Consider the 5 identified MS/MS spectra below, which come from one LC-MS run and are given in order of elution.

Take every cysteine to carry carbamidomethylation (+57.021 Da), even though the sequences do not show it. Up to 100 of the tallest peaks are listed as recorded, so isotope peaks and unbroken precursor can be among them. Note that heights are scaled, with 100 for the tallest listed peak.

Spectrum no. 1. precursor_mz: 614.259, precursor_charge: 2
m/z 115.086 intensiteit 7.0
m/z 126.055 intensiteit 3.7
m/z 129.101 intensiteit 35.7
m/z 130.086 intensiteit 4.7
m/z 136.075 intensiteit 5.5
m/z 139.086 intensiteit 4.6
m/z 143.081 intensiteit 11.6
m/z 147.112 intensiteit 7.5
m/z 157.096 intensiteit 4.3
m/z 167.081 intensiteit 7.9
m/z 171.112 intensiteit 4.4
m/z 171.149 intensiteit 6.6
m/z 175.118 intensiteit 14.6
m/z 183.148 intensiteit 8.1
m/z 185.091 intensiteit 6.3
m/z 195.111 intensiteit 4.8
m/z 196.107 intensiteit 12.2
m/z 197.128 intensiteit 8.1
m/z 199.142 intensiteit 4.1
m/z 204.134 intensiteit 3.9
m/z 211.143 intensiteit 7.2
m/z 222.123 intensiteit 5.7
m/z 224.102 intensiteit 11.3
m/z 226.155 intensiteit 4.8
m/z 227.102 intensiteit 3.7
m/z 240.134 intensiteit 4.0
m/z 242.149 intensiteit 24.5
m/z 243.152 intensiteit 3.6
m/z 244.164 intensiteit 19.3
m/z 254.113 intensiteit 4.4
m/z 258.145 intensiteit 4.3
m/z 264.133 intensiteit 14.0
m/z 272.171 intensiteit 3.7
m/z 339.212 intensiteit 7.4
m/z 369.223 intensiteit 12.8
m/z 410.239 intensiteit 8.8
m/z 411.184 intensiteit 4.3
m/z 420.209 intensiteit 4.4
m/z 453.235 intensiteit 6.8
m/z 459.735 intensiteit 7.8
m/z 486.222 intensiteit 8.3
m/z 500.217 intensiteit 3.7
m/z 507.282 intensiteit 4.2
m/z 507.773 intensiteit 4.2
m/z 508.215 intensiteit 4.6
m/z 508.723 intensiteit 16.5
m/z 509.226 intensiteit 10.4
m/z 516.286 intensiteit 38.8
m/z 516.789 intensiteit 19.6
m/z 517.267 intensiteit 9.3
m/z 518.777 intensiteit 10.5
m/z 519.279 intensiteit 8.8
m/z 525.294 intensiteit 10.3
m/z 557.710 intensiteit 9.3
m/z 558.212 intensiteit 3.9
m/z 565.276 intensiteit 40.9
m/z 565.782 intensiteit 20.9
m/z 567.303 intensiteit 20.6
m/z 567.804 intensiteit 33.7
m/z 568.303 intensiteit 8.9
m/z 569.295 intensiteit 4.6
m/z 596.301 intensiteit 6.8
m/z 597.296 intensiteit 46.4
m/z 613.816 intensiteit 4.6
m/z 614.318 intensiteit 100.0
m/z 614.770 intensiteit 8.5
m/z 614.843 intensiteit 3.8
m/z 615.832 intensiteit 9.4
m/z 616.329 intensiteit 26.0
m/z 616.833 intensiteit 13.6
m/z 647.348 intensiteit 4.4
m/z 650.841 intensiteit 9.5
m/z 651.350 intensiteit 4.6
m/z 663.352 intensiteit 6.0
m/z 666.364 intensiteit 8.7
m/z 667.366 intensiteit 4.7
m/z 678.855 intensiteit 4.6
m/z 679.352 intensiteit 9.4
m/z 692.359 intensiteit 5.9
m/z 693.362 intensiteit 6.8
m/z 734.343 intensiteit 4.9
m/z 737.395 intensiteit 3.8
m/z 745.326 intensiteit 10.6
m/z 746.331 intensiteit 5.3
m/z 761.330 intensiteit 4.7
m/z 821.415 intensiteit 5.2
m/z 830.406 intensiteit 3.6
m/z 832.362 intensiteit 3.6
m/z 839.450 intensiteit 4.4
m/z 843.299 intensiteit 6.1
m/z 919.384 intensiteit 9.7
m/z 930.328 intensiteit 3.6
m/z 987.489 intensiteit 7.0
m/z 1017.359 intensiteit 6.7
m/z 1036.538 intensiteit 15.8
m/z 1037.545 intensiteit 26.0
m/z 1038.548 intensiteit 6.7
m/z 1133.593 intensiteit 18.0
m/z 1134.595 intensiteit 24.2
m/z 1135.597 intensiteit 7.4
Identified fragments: 147.112 (y1), 244.164 (y2), 508.215 (y4), 843.299 (y7), 930.328 (y8), 1017.359 (y9), 557.710 (y10^2+), 211.143 (b2), 129.101 (y1-H2O), 130.086 (y1-NH3), 226.155 (y2-H2O), 410.239 (y4-H3PO4), 745.326 (y7-H3PO4), 832.362 (y8-H3PO4), 919.384 (y9-H3PO4), 508.723 (y10-H3PO4^2+), 183.148 (a2), 509.226 (y10-H3PO4^2+ isotope), 558.212 (y10^2+ isotope), 746.331 (y7-H3PO4 isotope)
Proposed peptides:
* LPSSPAS[Phospho]PS[Phospho]PK | 0.99
Matched intensity: 17%
Protein match: Band 4.1-like protein 1 (Epb41l1, Q9Z2H5)
Location: 538-548
Protein's organism: Mus musculus

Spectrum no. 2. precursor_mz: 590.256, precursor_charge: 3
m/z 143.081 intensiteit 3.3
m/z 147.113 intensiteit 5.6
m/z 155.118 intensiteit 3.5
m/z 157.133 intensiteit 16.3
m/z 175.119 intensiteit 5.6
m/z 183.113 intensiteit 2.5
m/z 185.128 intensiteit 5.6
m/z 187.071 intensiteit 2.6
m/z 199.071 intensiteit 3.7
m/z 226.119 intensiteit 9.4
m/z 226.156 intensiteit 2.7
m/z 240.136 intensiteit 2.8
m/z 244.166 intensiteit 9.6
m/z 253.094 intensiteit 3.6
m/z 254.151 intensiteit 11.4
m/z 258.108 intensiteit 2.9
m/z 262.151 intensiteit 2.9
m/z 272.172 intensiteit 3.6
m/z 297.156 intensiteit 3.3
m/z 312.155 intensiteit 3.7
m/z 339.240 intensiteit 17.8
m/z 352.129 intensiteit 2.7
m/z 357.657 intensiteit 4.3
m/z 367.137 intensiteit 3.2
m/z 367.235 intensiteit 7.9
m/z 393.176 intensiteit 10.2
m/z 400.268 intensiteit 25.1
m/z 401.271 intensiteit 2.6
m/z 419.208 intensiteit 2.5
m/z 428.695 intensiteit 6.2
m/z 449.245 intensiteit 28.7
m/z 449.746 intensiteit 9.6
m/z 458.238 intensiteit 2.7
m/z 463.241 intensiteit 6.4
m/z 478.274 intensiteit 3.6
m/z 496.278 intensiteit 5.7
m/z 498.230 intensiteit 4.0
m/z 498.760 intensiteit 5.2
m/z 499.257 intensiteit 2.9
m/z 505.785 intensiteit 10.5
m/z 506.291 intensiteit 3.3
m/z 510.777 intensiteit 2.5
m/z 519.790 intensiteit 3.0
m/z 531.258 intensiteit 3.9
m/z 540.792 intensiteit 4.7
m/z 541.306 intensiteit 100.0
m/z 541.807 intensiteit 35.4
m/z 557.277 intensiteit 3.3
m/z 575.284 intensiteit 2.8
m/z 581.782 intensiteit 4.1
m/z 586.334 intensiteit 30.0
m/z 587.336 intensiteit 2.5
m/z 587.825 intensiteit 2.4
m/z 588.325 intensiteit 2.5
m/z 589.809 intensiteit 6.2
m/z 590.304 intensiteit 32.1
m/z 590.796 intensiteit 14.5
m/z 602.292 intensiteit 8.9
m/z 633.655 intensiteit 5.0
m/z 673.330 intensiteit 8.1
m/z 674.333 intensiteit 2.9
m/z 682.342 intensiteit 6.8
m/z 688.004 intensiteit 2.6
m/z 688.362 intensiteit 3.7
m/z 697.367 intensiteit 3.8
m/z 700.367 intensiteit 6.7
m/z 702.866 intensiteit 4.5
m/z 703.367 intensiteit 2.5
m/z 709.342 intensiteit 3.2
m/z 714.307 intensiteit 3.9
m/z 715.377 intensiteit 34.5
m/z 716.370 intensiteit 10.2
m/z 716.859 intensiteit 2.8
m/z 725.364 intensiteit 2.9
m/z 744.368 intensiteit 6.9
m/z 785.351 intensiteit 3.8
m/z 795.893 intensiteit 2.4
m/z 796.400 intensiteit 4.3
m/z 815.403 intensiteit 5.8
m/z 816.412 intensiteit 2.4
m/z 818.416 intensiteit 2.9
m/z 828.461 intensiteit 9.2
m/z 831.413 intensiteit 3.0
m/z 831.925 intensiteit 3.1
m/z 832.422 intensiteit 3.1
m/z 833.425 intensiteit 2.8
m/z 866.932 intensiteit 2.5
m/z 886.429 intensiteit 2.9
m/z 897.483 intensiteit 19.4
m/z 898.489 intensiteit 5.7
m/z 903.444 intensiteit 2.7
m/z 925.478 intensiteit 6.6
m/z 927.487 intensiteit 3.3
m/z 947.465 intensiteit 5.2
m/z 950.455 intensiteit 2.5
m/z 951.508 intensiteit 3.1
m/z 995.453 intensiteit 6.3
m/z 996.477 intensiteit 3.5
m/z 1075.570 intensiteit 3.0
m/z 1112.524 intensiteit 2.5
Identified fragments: 175.119 (y1), 262.151 (y2), 714.307 (b6), 785.351 (b7), 531.258 (y5-H3PO4), 602.292 (y6-H3PO4), 673.330 (y7-H3PO4), 744.368 (y8-H3PO4), 815.403 (y9-H3PO4), 886.429 (y10-H3PO4), 674.333 (y7-H3PO4 isotope), 816.412 (y9-H3PO4 isotope)
Proposed peptides:
* QQEEAQAAAAAAS[Phospho]AESR | 0.85
* QQEEAQAAAAAASAES[Phospho]R | 0.05
Too few site-determining ions to place the modification firmly.
Matched intensity: 8%
Protein match: Sodium channel protein type 2 subunit alpha (Scn2a, B1AWN6)
Location: 456-472
Protein's organism: Mus musculus

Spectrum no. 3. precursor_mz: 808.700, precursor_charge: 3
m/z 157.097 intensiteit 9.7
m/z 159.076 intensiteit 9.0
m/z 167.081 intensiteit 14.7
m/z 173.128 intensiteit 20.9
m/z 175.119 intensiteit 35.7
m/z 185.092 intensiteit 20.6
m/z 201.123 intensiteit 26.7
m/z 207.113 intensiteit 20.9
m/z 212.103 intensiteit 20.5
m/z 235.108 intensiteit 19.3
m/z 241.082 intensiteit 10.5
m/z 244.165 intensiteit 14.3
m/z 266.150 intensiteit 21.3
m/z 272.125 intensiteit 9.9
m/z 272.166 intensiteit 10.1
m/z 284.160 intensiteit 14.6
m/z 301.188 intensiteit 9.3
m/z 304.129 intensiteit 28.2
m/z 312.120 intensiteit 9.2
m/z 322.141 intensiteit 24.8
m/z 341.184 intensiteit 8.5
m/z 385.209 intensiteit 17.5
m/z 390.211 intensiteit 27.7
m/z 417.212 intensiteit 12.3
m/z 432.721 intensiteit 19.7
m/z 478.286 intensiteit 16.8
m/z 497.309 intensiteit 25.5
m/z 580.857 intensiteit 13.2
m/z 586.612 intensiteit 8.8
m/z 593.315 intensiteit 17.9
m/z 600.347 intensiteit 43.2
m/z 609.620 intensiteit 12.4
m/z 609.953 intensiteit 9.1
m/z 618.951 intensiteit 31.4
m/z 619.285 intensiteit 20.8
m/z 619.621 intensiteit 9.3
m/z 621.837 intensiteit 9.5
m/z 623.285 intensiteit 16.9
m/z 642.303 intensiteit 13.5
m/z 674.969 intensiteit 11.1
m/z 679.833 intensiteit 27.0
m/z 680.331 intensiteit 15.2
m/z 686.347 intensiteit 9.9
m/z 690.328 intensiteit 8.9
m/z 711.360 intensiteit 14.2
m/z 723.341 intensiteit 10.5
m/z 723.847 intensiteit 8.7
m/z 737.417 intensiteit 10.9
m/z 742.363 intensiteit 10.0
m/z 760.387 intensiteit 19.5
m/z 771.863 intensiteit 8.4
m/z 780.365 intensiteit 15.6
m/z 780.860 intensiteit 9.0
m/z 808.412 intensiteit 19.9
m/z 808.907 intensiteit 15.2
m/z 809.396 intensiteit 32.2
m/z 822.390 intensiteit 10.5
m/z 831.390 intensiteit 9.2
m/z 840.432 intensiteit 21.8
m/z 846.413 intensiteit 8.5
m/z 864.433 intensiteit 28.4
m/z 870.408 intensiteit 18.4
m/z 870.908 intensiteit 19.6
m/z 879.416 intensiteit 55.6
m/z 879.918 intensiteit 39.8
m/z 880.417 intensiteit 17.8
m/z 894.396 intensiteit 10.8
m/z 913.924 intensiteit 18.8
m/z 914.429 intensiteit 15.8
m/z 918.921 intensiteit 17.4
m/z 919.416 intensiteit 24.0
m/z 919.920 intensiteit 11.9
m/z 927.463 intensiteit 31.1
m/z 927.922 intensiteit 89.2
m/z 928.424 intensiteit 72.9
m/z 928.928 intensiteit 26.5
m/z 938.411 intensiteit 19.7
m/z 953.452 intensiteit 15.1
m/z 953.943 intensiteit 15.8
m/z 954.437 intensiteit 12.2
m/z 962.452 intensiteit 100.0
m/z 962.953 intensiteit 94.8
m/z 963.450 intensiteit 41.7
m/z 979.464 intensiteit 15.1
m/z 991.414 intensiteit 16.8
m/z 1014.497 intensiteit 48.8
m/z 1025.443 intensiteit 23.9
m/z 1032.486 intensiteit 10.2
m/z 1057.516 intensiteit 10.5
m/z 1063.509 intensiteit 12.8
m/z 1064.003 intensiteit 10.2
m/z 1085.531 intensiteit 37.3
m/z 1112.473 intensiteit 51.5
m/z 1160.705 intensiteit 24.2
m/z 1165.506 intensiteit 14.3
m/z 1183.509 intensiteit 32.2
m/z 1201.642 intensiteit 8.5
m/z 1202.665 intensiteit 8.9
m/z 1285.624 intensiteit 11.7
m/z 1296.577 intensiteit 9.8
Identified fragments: 175.119 (y1), 478.286 (y3), 593.315 (y4), 864.433 (y7), 432.721 (y7^2+), 979.464 (y8), 623.285 (y10^2+), 679.833 (y11^2+), 723.341 (y12^2+), 780.365 (y13^2+), 879.416 (y15^2+), 201.123 (b2), 690.328 (y5-H2O), 846.413 (y7-H2O), 870.408 (y15-H2O^2+), 913.924 (y16-H3PO4^2+), 962.452 (y17-H3PO4^2+), 1063.509 (y19-H3PO4^2+), 284.160 (b3-H2O), 385.209 (b4-H2O), 173.128 (a2), 272.125 (int(DGV)), 680.331 (y11^2+ isotope), 723.847 (y12^2+ isotope), 780.860 (y13^2+ isotope), 870.908 (y15-H2O^2+ isotope), 879.918 (y15^2+ isotope), 880.417 (y15^2+ 2nd isotope), 914.429 (y16-H3PO4^2+ isotope), 962.953 (y17-H3PO4^2+ isotope), 963.450 (y17-H3PO4^2+ 2nd isotope), 1064.003 (y19-H3PO4^2+ isotope)
Proposed peptides:
* LSTTPS[Phospho]PTNSLHEDGVDDFRR | 0.95
Matched intensity: 37%
Protein match: TOX high mobility group box family member 4 (Tox4, Q8BU11)
Location: 173-193
Protein's organism: Mus musculus

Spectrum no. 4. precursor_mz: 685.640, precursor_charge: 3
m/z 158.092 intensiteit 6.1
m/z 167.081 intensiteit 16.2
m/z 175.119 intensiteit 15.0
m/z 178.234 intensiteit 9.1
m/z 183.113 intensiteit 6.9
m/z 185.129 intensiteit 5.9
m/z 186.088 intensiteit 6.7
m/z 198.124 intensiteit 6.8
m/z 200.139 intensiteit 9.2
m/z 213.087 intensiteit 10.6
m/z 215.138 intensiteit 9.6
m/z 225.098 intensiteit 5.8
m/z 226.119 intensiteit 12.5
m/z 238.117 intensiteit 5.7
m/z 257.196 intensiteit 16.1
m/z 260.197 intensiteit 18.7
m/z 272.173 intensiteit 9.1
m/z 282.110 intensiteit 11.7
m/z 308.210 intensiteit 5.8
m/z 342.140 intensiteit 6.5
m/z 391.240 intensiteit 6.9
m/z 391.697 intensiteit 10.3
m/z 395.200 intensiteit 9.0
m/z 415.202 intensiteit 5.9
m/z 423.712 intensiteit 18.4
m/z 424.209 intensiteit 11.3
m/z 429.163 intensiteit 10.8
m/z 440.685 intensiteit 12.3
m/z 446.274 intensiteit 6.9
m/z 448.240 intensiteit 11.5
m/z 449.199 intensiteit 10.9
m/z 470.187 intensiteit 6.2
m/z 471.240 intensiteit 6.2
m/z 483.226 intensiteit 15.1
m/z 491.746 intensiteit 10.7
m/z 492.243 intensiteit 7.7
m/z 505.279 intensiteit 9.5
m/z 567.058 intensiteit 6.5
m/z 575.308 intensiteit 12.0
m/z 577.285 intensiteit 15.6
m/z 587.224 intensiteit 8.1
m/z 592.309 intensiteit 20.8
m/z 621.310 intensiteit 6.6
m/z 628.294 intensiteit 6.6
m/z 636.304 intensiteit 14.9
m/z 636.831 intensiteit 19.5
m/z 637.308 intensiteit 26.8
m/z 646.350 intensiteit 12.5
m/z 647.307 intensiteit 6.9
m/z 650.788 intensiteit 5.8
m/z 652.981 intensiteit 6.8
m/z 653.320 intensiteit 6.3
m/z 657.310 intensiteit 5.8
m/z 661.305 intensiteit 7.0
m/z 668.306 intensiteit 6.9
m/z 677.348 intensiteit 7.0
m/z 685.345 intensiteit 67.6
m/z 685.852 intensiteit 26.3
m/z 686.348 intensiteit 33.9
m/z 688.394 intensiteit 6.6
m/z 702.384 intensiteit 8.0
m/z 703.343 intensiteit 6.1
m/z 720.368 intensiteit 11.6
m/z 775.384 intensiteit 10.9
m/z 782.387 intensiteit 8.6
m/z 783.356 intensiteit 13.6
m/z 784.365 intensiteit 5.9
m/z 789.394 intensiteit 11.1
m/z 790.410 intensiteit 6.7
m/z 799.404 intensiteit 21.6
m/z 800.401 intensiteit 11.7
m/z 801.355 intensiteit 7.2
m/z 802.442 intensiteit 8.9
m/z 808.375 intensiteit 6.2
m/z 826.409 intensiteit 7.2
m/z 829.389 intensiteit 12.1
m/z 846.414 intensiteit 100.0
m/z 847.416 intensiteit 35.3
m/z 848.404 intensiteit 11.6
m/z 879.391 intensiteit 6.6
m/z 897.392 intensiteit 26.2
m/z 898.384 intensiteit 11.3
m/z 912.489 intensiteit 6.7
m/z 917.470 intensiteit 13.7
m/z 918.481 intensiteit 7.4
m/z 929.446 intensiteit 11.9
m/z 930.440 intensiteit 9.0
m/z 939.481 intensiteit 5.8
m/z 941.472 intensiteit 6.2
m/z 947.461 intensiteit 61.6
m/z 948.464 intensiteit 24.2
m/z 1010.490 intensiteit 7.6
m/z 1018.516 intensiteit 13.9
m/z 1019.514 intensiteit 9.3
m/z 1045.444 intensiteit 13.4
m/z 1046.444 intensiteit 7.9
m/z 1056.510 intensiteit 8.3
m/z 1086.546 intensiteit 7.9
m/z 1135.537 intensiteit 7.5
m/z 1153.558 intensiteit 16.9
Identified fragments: 260.197 (y2), 391.240 (y3), 505.279 (y4), 592.309 (y5), 720.368 (y6), 1045.444 (y9), 257.196 (b2), 783.356 (b6), 897.392 (b7), 449.199 (b7^2+), 1010.490 (b8), 703.343 (y6-NH3), 789.394 (y7-H3PO4), 395.200 (y7-H3PO4^2+), 846.414 (y8-H3PO4), 423.712 (y8-H3PO4^2+), 947.461 (y9-H3PO4), 799.404 (b7-H3PO4), 879.391 (b7-H2O), 440.685 (b7-NH3^2+), 912.489 (b8-H3PO4), 652.981 (prec-H3PO4^3+), 653.320 (prec-H3PO4^3+ isotope), 784.365 (b6 isotope), 800.401 (b7-H3PO4 isotope), 847.416 (y8-H3PO4 isotope), 948.464 (y9-H3PO4 isotope), 1046.444 (y9 isotope)
Proposed peptides:
* KKS[Phospho]PDFNLTGS[Phospho]QSNMLK | 0.98
Matched intensity: 39%
Protein match: Glutamate receptor ionotropic, NMDA 2A (Grin2a, P35436)
Location: 880-896
Protein's organism: Mus musculus

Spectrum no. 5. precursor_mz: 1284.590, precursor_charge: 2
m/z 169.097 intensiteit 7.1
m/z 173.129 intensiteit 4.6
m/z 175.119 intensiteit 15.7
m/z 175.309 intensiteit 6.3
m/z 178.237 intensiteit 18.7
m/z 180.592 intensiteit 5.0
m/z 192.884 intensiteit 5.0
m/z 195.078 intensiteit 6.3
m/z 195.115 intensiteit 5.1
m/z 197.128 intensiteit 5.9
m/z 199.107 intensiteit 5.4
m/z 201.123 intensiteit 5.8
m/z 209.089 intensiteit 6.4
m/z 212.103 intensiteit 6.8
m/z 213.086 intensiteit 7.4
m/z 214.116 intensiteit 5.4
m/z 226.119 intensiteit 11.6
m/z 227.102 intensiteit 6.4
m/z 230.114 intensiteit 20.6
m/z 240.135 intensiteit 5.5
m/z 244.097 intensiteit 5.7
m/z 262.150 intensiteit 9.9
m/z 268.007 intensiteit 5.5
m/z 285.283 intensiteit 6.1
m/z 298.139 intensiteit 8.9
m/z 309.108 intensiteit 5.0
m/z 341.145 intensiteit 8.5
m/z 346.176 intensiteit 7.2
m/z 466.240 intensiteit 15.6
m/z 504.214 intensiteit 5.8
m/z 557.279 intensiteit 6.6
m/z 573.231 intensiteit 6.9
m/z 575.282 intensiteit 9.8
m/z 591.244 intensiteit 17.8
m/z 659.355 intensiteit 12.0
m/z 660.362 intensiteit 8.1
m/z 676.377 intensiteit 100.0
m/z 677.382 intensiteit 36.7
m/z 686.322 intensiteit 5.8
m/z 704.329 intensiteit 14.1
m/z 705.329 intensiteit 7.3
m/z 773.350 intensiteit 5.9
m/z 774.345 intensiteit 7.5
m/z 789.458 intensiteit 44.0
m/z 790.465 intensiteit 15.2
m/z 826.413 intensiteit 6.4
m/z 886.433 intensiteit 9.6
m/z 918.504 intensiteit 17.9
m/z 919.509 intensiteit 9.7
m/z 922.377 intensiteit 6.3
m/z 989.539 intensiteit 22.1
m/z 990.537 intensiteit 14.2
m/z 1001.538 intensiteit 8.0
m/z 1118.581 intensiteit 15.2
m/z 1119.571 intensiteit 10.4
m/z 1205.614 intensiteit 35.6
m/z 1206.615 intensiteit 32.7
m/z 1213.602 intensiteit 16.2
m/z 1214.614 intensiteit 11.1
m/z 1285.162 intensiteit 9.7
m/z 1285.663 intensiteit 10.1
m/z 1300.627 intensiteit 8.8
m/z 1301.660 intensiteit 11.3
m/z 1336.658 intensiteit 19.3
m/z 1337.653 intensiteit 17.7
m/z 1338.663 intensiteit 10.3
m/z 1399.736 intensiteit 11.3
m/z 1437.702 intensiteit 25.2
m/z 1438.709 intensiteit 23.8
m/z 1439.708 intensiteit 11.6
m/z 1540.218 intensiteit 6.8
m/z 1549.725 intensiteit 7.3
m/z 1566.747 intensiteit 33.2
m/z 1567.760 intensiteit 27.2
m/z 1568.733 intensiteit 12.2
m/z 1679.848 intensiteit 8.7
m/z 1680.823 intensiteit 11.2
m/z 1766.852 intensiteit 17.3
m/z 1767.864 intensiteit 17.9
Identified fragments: 175.119 (y1), 262.150 (y2), 466.240 (y4), 676.377 (y6), 789.458 (y7), 918.504 (y8), 989.539 (y9), 1118.581 (y10), 1205.614 (y11), 1336.658 (y12), 1437.702 (y13), 1566.747 (y14), 1766.852 (y16), 201.123 (b2), 659.355 (y6-NH3), 1549.725 (y14-NH3), 346.176 (b3-H2O), 575.282 (b6-H3PO4), 704.329 (b7-H3PO4), 173.129 (a2), 660.362 (y6-NH3 isotope), 677.382 (y6 isotope), 705.329 (b7-H3PO4 isotope), 790.465 (y7 isotope), 919.509 (y8 isotope), 990.537 (y9 isotope), 1206.615 (y11 isotope), 1337.653 (y12 isotope), 1338.663 (y12 2nd isotope), 1438.709 (y13 isotope), 1439.708 (y13 2nd isotope), 1567.760 (y14 isotope), 1767.864 (y16 isotope)
Proposed peptides:
* LSYAS[Phospho]AESLETMSEAELPLGFSR | 0.90
* LS[Phospho]YASAESLETMSEAELPLGFSR | 0.10
Too few site-determining ions to place the modification firmly.
Matched intensity: 63%
Protein match: SRC kinase signaling inhibitor 1 (Srcin1, Q9QWI6)
Location: 204-226
Protein's organism: Mus musculus

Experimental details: Source species: Mus musculus. The sample: strain: C57; material: sensorimotor cortex homogenate; treatment: monomeric alpha-synuclein (control); time: 3 months post-injection; extract: phosphopeptide enrichment (PolyMAC). Enzymatic digestion was performed using trypsin. Tandem mass spectra were obtained on Orbitrap Fusion Lumos by means of HCD fragmentation.